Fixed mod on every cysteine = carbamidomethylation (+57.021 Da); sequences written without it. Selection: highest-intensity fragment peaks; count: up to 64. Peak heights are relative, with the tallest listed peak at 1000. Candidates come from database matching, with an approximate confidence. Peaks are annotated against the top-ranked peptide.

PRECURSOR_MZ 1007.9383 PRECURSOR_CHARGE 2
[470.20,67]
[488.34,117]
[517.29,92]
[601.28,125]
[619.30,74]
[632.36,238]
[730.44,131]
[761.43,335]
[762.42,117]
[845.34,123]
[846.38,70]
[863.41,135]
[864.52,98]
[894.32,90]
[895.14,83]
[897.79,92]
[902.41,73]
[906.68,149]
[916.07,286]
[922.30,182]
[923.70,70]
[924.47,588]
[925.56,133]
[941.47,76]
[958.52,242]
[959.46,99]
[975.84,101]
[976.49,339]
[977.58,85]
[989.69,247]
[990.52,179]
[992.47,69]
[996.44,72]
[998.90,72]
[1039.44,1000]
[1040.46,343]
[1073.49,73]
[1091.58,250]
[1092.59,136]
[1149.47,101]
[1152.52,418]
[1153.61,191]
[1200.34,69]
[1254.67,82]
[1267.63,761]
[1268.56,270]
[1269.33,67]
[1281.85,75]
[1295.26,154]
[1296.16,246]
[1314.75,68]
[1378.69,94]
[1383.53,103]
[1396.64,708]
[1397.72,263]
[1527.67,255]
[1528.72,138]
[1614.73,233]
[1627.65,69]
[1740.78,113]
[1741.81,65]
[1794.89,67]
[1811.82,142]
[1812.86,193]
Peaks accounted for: {"1039.44": "y9", "1267.63": "y11", "1396.64": "y12", "924.47": "y8", "1152.52": "y10", "1040.46": "y9 isotope", "976.49": "b9", "761.43": "y7", "916.07": "y16++", "1268.56": "y11 isotope", "1397.72": "y12 isotope", "1527.67": "y13", "1091.58": "b10", "958.52": "b9-H2O", "632.36": "y6", "1614.73": "y14", "1812.86": "y16-H2O", "1153.61": "y10 isotope", "1811.82": "b16", "1528.72": "y13 isotope", "1092.59": "b10 isotope", "863.41": "b8", "925.56": "y8 isotope", "730.44": "b7-H2O", "601.28": "b6-H2O", "845.34": "b8-H2O", "488.34": "b5", "762.42": "y7 isotope", "1740.78": "b15", "1383.53": "b12", "959.46": "b9-H2O isotope", "1378.69": "y12-H2O", "517.29": "y5", "977.58": "b9 isotope", "1254.67": "b11", "619.30": "b6", "1073.49": "b10-H2O", "998.90": "parent-H2O++", "1627.65": "b14", "470.20": "b5-H2O", "1741.81": "b15 isotope"}
Hits:
  ALSESMEDLDYEDELAGK, secure
Modifications: none
Chemical formula: C84H131N19O36S
Theoretical neutral mass: 2013.8725 Da
Precursor mass error: -5.2 ppm
Measured neutral mass: 2013.862 Da

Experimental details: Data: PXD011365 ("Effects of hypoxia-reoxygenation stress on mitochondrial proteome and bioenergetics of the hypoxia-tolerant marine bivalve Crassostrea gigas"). The sample comes from Magallana gigas. Sample details: material: gill mitochondria; extract: phosphoprotein-enriched mitochondrial proteins. Cleavage enzyme: trypsin. Expect fragment mass errors of up to 0.5 m/z.